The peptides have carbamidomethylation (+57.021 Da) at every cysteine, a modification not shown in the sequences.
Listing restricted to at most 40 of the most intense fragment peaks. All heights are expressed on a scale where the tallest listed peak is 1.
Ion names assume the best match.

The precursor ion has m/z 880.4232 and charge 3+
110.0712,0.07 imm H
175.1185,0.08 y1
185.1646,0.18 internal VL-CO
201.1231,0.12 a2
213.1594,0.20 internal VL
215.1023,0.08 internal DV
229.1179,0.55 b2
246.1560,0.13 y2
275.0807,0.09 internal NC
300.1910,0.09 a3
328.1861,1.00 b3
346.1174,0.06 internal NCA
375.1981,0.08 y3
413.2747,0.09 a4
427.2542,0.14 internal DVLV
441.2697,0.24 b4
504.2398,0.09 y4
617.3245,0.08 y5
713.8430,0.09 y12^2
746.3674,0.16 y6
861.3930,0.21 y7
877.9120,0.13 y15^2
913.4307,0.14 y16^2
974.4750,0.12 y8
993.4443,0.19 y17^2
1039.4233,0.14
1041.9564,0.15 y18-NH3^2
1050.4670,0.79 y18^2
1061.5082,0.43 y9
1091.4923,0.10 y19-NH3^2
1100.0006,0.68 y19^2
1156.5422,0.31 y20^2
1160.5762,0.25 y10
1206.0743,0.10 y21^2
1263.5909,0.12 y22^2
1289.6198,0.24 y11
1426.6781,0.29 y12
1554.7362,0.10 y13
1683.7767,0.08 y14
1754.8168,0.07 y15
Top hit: IDVLVNCAAEQHEVSIDEIEEAR (very strong)
Formula: C110H179N31O42S | Matched intensity: 98% | Cleavages seen: 22 of 22 | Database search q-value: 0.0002 | Precursor neutral mass: 2638.248 Da | Stretches of unproven order: none

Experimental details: Conditions of this sample: organism: Brassica napus; material: rapeseed protein isolate; extract: alkaline extraction, acid precipitation, soluble at pH 7.2, ultrafiltration 3 kDa. The peptides result from digestion with trypsin. Instrument: Orbitrap Exploris 480 (fragmentation by HCD).